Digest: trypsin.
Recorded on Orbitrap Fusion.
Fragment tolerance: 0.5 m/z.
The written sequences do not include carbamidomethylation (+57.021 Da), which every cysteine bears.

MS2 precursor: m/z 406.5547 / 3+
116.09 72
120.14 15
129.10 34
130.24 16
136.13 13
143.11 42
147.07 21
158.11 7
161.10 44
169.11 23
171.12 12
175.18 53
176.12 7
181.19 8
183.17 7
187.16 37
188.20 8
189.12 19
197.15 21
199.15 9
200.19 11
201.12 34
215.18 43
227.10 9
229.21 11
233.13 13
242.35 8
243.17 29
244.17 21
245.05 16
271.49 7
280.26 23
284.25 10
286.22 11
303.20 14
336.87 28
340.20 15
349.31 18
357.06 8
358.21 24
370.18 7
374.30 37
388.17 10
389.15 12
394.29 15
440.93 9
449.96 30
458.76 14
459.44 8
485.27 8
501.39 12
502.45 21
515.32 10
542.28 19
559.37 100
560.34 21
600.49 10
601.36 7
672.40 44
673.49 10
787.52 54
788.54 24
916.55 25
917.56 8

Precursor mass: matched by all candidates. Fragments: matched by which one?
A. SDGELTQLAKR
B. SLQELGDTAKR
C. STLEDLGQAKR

Option C: STLEDLGQAKR.

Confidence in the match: 0.99
Identified fragments:
175.18  y1
303.20  y2
374.30  y3
502.45  y4
559.37  y5
280.26  y5(2+)
187.16  y5(3+)
672.40  y6
336.87  y6(2+)
787.52  y7
394.29  y7(2+)
916.55  y8
515.32  y9(2+)
189.12  b2
158.11  y1-NH3
286.22  y2-NH3
485.27  y4-NH3
171.12  b2-H2O
284.25  b3-H2O
161.10  a2
560.34  y5 M+1
673.49  y6 M+1
788.54  y7 M+1
917.56  y8 M+1